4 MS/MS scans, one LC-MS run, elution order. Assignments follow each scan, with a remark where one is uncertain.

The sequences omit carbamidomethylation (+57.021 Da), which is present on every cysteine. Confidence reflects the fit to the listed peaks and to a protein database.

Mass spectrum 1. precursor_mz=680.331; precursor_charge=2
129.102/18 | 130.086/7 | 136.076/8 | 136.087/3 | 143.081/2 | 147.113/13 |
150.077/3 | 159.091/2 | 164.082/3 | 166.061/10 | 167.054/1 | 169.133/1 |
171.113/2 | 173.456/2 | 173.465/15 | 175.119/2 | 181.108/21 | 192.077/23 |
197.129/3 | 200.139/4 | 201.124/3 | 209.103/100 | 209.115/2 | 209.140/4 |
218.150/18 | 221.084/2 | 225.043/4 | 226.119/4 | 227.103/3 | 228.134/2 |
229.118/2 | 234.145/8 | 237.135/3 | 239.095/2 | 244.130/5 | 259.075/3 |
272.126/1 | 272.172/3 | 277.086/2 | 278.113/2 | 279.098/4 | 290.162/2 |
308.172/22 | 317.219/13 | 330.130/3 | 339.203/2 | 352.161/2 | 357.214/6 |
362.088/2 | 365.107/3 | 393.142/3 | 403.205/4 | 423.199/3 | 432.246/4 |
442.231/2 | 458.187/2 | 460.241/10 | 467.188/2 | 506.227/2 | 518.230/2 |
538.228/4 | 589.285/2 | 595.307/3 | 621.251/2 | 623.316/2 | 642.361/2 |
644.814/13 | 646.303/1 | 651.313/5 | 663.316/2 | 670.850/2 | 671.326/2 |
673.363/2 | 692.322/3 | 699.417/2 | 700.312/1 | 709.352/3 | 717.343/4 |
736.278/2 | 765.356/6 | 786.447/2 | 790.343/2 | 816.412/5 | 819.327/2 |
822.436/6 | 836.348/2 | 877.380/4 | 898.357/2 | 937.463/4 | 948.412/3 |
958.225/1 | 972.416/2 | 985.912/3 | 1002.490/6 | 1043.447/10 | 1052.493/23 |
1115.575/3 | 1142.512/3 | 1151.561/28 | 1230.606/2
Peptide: AHAE[+14.0157]DINYDVAK
Certainty: probable, 90%
Competing matches: none found
Fragment matches: 147.11 is y1; 218.15 is y2; 317.22 is y3; 432.25 is y4; 595.31 is y5; 709.35 is y6; 822.44 is y7; 937.46 is y8; 1151.56 is y10; 644.81 is y11(2+); 209.10 is b2; 423.20 is b4; 538.23 is b5; 651.31 is b6; 765.36 is b7; 1043.45 is b9; 1142.51 is b10; 129.10 is y1-18; 130.09 is y1-17; 200.14 is y2-18; 201.12 is y2-17; 692.32 is y6-17; 403.21 is y7-17(2+); 181.11 is a2; 623.32 is a6; 671.33 is prec-18(2+); 171.11 is internal-VA; 228.13 is internal-IN; 229.12 is internal-DI; 278.11 is internal-NY; 279.10 is internal-YD; 330.13 is internal-AE[+14.0157]D; 352.16 is internal-HAE[+14.0157]; 393.14 is internal-NYD; 467.19 is internal-HAE[+14.0157]D; 506.23 is internal-DINY; 136.08 is imm. Y

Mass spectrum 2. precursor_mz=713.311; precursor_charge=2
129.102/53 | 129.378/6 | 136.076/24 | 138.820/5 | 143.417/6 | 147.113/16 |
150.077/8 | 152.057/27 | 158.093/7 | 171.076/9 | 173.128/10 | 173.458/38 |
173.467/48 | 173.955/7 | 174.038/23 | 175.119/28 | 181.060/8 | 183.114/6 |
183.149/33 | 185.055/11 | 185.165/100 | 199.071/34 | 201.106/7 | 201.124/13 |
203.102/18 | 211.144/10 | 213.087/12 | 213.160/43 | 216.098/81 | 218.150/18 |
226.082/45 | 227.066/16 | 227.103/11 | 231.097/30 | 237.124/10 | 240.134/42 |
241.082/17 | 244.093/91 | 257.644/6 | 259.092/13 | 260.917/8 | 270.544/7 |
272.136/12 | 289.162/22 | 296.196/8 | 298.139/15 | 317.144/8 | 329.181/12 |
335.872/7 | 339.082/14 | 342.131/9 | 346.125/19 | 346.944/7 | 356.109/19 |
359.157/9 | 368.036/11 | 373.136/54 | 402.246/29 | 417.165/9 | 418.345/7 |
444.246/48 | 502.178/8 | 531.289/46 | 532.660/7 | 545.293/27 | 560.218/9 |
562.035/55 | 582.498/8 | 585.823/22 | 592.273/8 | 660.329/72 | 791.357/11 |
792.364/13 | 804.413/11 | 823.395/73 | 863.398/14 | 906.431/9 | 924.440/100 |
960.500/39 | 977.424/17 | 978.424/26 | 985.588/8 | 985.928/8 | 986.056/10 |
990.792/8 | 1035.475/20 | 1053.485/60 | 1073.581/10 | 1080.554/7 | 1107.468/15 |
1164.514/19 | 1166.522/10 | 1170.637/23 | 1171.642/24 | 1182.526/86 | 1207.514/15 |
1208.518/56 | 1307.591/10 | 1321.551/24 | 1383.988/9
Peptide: none found

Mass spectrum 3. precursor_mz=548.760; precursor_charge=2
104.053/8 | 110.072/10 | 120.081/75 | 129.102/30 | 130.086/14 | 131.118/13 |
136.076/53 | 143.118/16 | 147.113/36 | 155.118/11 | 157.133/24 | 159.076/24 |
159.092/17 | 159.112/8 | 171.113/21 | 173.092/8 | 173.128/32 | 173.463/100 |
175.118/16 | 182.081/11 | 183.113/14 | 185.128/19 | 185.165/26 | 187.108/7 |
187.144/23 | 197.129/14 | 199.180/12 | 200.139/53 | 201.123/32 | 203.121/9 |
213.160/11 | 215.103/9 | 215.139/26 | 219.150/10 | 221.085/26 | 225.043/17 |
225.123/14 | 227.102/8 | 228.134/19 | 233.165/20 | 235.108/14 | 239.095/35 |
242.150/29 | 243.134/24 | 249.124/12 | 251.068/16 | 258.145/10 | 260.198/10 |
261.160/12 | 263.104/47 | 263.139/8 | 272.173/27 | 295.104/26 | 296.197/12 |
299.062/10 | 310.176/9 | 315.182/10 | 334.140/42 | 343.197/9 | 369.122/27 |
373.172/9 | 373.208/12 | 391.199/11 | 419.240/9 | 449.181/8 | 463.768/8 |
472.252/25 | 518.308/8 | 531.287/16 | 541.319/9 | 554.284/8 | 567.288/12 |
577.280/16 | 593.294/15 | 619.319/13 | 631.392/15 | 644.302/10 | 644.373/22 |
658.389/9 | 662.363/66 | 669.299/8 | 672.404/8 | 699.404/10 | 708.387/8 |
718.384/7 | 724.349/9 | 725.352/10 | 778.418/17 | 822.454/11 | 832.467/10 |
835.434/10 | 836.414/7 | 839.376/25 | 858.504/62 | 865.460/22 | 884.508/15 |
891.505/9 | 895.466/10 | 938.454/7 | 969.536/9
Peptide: TGVDFWKPM[+15.9949]
Certainty: probable, 85%
Competing matches: none found
Fragment matches: 263.10 is y2; 391.20 is y3; 577.28 is y4; 724.35 is y5; 839.38 is y6; 159.08 is b2; 258.15 is b3; 373.17 is b4; 104.05 is imm. M; 120.08 is imm. F; 159.09 is imm. W

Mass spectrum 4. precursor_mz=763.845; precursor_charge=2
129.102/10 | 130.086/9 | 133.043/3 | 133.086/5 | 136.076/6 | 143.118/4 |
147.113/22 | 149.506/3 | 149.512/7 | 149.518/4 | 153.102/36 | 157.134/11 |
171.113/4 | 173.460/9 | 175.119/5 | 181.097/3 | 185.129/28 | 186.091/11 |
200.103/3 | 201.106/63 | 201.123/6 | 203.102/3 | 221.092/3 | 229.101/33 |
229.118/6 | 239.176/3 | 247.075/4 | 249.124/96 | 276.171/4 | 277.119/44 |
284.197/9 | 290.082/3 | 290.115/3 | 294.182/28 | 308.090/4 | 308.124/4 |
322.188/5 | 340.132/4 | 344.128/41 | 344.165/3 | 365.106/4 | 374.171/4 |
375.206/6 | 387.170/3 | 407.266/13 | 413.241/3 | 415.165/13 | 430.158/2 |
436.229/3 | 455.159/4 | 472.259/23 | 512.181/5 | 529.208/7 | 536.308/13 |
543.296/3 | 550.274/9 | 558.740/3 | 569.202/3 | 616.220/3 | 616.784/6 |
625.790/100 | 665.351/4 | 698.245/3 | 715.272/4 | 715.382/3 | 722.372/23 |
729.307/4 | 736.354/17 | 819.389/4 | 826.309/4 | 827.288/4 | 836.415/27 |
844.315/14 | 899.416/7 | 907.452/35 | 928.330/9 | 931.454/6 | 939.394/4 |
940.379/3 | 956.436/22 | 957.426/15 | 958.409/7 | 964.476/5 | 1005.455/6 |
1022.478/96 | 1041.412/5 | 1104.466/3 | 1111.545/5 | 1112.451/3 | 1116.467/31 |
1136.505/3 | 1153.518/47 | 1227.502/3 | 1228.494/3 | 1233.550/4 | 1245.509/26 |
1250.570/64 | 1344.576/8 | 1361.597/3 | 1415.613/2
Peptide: FEPMDANGEE[+14.0157]VFK
Certainty: unlikely, 30%
Competing matches: none found
Fragment matches: 147.11 is y1; 294.18 is y2; 536.31 is y4; 665.35 is y5; 722.37 is y6; 836.42 is y7; 907.45 is y8; 1022.48 is y9; 1153.52 is y10; 1250.57 is y11; 625.79 is y11(2+); 277.12 is b2; 374.17 is b3; 129.10 is y1-18; 130.09 is y1-17; 276.17 is y2-18; 819.39 is y7-17; 1005.46 is y9-17; 1233.55 is y11-17; 616.78 is y11-18(2+); 1361.60 is y12-18; 249.12 is a2; 201.11 is internal-PM-28; 229.10 is internal-PM; 247.08 is internal-MD; 344.13 is internal-PMD; 415.17 is internal-PMDA; 529.21 is internal-PMDAN

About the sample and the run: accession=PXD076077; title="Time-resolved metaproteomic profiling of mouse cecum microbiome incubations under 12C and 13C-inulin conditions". Proteolysis was carried out with trypsin. The fragmentation method was HCD, and the measurements were made on Orbitrap Fusion.